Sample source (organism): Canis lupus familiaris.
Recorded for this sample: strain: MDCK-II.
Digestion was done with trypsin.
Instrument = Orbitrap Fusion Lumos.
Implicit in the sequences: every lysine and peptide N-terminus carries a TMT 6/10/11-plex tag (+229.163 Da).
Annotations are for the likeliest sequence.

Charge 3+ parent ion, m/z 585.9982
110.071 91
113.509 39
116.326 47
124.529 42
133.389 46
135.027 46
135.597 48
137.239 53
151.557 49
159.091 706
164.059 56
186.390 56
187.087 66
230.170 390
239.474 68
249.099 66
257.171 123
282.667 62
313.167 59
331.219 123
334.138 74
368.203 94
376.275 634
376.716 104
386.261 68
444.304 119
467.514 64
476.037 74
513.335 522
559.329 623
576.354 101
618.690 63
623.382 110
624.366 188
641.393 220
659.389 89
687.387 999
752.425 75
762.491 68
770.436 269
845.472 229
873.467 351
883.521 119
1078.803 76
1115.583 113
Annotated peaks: 376.275 y1+ | 513.335 y2+ | 257.171 y2++ | 641.393 y3+ | 770.436 y4+ | 883.521 y5+ | 331.219 b1+ | 444.304 b2+ | 559.329 b3+ | 687.387 b4+ | 873.467 b5+ | 623.382 y3-H2O+ | 624.366 y3-NH3+ | 752.425 y4-H2O+ | 376.716 y4-H2O++ | 659.389 a4+ | 845.472 a5+ | 110.071 H immonium | 159.091 W immonium | 230.170 whole tag
ID: TLDQWLEQHK (99%)
Modified residues: only the fixed ones; Precursor mass error: +0.4 ppm; Cleavages seen: 9 of 9; Observed mass: 1754.973 Da